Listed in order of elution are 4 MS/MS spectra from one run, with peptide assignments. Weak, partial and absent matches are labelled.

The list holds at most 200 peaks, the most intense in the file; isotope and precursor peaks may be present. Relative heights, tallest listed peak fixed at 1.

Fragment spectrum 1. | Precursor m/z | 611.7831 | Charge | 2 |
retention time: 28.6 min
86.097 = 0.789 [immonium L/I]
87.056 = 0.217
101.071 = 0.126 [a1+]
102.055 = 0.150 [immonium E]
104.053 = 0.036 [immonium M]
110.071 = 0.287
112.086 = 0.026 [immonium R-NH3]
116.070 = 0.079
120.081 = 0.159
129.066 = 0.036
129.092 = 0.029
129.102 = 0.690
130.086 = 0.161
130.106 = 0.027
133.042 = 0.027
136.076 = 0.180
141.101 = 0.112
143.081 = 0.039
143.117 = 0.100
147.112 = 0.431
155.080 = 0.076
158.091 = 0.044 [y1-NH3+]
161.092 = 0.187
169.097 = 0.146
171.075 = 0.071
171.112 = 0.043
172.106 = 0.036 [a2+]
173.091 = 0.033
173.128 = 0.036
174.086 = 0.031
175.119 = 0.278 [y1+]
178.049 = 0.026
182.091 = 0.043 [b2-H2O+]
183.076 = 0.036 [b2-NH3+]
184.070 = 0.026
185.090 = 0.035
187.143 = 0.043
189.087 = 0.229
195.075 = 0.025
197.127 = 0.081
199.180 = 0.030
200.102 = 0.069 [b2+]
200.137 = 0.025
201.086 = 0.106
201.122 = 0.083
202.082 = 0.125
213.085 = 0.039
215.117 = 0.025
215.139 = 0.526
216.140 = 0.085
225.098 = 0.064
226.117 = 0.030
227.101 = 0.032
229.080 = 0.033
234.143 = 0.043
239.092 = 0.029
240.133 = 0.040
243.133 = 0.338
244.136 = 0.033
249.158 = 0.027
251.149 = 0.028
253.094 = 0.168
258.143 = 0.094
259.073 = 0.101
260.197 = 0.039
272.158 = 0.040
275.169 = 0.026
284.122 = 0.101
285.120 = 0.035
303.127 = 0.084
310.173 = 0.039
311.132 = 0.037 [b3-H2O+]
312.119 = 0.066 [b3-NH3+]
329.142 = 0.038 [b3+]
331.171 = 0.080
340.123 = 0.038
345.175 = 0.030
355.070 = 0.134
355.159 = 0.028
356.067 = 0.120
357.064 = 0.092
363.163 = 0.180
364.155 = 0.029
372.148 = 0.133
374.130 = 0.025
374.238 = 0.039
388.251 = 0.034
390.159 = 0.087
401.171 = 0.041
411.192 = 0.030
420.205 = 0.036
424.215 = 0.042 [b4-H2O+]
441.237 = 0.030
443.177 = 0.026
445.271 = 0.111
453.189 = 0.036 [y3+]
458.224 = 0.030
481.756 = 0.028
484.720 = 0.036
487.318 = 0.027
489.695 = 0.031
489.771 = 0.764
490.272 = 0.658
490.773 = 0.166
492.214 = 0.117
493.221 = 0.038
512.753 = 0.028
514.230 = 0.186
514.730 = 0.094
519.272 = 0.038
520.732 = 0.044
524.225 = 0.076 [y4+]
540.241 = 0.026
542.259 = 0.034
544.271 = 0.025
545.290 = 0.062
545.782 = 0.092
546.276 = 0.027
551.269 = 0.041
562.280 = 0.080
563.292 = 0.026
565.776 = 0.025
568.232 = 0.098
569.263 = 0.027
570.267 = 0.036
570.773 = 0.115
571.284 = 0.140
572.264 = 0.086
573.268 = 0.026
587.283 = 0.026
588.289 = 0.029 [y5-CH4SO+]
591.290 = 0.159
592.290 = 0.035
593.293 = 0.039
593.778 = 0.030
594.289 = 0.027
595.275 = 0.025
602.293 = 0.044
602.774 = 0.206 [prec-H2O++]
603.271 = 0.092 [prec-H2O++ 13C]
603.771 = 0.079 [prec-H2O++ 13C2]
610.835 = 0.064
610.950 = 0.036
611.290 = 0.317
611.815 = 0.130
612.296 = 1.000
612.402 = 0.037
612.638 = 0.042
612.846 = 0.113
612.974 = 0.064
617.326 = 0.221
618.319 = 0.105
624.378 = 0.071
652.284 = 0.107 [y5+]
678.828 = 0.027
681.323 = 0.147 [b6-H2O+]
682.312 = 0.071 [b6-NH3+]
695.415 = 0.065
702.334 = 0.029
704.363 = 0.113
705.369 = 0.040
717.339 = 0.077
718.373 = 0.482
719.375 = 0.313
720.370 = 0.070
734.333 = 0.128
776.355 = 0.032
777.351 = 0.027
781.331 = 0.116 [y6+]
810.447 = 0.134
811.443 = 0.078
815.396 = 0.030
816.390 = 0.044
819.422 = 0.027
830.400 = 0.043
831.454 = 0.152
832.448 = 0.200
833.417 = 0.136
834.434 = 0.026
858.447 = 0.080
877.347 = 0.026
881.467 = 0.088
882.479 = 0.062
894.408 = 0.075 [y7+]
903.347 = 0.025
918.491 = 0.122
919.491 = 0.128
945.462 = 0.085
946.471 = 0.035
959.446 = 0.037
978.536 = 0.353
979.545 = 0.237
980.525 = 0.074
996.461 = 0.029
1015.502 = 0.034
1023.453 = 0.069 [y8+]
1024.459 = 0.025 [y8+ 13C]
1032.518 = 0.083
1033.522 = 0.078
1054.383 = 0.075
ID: QAELEQAM(ox)MR
Certainty: low
Runners-up: QAELEQAMM(ox)R - low
These differ only in where the modification sits.
Probably mixed in: TSNSLTGDANIK (2+), giving 147.112 [y1+], 189.087 [b2+], 260.197 [y2+], 303.127 [b3+], 374.238 [y3+], 390.159 [b4+], 445.271 [y4+], 831.454 [y8+], 1032.518 [y10+]

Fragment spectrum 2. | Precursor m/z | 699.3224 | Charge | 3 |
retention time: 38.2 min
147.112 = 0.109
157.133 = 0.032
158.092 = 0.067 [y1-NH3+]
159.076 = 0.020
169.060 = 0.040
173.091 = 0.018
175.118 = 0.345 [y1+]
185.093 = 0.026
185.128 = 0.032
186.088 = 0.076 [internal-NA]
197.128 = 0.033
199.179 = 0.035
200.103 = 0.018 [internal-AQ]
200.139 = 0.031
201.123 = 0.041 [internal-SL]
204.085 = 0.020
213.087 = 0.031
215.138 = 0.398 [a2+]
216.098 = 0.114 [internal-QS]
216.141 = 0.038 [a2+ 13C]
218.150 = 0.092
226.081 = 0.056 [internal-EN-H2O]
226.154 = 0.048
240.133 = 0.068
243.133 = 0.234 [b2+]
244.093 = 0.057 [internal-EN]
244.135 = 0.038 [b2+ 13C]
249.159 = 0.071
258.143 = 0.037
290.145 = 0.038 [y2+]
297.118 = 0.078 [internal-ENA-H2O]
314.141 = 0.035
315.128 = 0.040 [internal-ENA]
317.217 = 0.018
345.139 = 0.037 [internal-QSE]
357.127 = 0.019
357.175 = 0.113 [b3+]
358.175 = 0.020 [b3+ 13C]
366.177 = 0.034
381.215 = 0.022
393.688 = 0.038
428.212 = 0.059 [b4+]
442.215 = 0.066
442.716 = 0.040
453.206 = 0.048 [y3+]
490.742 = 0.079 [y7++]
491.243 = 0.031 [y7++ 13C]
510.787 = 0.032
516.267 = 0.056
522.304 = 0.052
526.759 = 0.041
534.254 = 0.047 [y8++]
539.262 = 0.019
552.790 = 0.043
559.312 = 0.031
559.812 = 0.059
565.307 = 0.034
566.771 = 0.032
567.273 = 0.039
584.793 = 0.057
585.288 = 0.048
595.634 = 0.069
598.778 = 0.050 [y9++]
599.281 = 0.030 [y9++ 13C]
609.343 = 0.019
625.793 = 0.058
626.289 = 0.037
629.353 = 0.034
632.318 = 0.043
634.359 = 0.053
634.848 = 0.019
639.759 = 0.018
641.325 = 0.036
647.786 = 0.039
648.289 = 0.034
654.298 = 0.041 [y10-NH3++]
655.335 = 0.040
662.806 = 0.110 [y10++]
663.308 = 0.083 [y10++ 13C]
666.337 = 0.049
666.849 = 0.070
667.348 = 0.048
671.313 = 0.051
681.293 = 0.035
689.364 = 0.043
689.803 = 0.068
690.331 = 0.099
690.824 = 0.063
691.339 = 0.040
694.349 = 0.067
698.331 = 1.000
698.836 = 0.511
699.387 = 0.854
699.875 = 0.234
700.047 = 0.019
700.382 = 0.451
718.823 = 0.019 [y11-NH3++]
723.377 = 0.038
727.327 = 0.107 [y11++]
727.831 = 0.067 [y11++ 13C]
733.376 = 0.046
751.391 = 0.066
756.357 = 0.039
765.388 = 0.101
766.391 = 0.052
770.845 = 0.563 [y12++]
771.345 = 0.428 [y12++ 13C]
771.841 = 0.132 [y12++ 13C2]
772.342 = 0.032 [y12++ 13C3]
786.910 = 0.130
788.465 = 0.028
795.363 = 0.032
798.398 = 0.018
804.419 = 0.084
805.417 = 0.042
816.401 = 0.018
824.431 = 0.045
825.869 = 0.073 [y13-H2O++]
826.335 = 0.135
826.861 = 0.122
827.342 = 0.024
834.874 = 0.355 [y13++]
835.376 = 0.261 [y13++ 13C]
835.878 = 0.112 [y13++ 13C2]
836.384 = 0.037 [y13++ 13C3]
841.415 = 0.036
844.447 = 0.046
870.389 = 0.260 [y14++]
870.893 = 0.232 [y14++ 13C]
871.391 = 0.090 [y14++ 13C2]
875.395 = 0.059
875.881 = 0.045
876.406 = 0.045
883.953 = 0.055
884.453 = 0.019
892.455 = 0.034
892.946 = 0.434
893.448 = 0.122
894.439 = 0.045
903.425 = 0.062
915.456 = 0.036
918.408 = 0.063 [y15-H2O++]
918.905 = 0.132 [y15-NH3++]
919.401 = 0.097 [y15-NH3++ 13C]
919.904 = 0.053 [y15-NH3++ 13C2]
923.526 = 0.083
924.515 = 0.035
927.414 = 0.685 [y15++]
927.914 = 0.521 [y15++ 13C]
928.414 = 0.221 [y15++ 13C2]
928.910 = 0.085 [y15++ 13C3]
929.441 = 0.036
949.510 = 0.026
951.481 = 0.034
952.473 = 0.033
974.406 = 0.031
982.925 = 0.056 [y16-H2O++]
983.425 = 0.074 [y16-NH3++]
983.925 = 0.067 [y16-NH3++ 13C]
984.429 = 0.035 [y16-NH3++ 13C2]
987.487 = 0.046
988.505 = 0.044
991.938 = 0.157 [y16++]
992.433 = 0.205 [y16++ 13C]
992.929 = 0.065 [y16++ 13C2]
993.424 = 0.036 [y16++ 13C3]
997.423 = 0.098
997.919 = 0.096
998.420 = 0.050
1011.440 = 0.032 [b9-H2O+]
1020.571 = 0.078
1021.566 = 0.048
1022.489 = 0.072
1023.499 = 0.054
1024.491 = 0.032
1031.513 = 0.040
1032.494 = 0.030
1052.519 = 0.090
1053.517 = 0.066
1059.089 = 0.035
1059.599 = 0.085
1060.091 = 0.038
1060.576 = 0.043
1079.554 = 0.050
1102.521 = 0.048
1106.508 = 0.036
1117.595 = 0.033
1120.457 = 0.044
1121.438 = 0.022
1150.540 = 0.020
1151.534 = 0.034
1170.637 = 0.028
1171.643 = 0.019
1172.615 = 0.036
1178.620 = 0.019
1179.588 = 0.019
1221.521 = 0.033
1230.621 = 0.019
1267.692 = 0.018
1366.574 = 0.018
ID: LENAQSEQESLREEYDR
Certainty: high
Precursor mass error: -0.0 ppm
Share of listed intensity explained: 45%
Cleavages seen: 13 of 16
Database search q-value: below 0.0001
Source protein: Trichohyalin (100123358, A0A7M7IVG6)
Protein positions: 835-851
Organism: Nasonia vitripennis
Residues whose order the peaks leave open: L11-E14

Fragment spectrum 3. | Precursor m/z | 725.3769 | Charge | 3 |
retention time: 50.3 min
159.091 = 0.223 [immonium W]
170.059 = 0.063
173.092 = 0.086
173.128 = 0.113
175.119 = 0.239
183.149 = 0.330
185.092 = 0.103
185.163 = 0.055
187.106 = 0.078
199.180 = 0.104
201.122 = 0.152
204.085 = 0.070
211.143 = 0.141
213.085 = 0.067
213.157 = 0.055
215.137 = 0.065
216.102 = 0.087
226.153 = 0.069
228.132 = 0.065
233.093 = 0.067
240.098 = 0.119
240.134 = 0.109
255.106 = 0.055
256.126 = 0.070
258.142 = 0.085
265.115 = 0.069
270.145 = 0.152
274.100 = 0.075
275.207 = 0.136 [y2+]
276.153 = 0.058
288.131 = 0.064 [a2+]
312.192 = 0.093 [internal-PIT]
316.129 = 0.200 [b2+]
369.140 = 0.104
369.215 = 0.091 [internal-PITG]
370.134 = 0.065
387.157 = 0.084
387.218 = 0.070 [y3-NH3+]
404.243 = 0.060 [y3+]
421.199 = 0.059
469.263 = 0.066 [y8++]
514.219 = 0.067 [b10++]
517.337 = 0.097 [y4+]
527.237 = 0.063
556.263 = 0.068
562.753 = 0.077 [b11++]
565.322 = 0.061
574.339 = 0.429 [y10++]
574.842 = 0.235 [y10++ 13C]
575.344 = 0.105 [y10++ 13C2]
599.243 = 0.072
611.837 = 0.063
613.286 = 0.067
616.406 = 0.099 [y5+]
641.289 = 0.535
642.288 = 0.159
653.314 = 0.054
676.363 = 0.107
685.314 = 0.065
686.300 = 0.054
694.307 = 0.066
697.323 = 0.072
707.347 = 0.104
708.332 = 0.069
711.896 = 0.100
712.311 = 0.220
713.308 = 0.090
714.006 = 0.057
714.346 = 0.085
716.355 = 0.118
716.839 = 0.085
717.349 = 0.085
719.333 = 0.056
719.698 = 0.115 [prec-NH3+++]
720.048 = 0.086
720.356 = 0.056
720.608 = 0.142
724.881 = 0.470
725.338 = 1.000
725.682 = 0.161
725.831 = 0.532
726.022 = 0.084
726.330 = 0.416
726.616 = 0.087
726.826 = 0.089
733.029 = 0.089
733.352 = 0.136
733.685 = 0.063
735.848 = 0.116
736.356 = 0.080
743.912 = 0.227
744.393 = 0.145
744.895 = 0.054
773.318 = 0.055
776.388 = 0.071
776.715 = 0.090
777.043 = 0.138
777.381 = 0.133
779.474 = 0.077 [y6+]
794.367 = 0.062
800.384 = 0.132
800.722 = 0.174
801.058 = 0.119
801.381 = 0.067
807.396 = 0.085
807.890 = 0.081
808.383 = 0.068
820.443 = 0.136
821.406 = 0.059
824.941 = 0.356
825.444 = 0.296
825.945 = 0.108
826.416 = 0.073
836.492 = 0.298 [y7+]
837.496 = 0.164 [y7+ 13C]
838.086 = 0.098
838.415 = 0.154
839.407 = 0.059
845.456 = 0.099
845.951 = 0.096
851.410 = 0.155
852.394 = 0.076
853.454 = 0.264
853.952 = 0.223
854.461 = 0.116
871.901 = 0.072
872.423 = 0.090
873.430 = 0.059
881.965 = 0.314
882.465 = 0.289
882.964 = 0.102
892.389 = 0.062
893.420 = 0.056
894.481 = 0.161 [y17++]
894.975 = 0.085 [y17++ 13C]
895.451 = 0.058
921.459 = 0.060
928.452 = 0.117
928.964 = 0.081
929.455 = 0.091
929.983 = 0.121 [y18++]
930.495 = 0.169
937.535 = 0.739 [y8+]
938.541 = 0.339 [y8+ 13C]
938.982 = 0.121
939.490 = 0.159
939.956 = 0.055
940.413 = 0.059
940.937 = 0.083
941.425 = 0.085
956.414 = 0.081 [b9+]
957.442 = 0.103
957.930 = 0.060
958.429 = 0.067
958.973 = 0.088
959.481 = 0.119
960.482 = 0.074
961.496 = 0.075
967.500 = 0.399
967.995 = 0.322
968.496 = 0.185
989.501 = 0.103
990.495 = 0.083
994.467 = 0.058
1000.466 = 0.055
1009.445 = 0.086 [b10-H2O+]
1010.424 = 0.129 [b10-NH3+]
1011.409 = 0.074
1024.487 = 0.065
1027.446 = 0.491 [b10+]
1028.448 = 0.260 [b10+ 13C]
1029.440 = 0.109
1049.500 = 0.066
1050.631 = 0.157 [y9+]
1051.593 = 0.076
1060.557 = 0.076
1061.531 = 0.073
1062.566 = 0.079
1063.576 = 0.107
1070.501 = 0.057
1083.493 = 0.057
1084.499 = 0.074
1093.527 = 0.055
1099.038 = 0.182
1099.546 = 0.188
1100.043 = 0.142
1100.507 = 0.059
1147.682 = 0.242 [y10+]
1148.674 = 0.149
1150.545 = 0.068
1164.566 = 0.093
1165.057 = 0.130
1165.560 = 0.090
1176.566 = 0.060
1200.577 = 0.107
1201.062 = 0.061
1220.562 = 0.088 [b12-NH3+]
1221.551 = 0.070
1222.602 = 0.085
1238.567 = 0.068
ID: WEAPKDDGGAPITGYVIEKK
Certainty: high
Precursor mass error: +1.5 ppm
Share of listed intensity explained: 22%
Cleavages seen: 12 of 19
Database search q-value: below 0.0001
Residues whose order the peaks leave open: W1-E2, P4-G9

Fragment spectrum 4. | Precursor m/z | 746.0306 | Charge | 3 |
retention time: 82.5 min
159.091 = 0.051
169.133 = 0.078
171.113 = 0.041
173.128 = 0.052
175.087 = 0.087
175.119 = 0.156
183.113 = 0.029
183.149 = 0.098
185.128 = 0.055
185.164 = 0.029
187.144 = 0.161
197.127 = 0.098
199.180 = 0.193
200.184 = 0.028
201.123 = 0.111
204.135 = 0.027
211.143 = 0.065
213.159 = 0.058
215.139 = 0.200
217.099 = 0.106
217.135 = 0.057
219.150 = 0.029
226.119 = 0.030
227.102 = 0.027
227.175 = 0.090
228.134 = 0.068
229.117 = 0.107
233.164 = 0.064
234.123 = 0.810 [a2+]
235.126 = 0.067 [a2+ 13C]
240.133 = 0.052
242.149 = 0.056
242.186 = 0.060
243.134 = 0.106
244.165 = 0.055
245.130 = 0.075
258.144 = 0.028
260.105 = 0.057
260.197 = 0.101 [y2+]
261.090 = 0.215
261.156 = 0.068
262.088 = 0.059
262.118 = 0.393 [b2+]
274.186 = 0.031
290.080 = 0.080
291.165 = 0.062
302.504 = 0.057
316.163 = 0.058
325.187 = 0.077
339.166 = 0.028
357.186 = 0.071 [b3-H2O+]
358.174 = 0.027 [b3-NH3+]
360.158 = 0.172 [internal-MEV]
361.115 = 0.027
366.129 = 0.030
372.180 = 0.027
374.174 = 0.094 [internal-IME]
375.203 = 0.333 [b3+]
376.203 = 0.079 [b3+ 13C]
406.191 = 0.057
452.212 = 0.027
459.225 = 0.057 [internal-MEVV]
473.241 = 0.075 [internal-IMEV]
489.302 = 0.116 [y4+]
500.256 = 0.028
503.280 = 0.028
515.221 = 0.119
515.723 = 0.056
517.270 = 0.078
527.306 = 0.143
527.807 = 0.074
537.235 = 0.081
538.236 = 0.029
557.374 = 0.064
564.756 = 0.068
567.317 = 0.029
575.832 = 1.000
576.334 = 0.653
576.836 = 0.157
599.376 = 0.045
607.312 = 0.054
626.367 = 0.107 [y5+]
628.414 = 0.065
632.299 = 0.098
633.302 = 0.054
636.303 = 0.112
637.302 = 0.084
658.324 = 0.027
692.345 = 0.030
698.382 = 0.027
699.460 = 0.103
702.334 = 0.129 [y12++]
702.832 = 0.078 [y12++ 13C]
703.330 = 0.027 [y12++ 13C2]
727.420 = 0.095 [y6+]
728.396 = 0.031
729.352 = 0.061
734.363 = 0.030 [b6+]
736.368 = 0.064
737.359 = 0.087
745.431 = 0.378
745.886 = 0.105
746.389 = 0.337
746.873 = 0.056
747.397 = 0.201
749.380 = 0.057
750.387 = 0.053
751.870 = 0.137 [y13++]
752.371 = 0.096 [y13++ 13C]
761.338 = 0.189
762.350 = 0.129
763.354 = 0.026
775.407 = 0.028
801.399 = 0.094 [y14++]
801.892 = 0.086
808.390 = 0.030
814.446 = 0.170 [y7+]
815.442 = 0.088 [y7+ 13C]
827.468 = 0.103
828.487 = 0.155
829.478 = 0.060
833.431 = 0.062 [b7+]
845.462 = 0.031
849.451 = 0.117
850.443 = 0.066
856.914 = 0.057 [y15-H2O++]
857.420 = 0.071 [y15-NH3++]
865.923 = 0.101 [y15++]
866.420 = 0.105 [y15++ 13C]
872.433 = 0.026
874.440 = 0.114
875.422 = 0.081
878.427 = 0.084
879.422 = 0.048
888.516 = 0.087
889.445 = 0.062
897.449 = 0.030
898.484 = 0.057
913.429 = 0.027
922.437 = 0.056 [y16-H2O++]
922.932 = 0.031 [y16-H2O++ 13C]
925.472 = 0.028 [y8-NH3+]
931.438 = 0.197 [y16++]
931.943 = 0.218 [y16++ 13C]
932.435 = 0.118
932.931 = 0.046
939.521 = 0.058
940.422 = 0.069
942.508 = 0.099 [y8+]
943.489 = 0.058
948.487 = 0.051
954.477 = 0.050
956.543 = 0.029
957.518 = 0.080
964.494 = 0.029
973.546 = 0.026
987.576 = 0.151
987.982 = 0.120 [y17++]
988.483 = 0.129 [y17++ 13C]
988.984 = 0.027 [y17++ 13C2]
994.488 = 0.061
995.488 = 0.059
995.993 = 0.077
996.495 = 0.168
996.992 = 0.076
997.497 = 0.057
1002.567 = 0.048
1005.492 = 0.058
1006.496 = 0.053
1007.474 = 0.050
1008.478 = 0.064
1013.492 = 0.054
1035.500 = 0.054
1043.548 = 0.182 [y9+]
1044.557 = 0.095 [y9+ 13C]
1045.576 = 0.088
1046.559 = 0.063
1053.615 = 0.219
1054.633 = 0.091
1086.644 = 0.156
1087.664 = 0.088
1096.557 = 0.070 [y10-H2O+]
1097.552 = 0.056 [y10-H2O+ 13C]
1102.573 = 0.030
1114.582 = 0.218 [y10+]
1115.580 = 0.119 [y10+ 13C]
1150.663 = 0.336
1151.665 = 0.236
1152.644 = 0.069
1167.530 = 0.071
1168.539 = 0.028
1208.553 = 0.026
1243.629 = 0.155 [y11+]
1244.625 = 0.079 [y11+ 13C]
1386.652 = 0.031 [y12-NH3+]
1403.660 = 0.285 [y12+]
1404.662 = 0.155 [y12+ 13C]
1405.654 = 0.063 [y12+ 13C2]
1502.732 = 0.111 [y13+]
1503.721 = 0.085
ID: NFIMEVVC(cam)EATQSTHTQIK
Certainty: high
Precursor mass error: +1.6 ppm
Share of listed intensity explained: 33%
Cleavages seen: 15 of 18
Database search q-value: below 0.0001
Residues whose order the peaks leave open: N1-F2, T16-Q17, I18-K19
Probably mixed in: IKFPSLMAVVPPQEAAAVIVR (3+), giving 175.119 [y1+], 242.186 [b2+], 274.186 [y2+], 557.374 [y5+], 628.414 [y6+], 987.576 [b9+], 1086.644 [b10+], 1150.663 [y11+]

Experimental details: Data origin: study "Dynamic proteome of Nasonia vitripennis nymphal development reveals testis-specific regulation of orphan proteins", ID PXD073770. Material from Nasonia vitripennis was analysed. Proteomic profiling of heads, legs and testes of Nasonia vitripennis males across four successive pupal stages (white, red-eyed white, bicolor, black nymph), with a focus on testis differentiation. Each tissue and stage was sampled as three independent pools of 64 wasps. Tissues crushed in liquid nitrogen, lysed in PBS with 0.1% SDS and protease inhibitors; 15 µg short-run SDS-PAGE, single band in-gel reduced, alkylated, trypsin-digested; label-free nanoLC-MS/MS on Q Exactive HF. Cleaved with trypsin. Instrument | Q Exactive HF.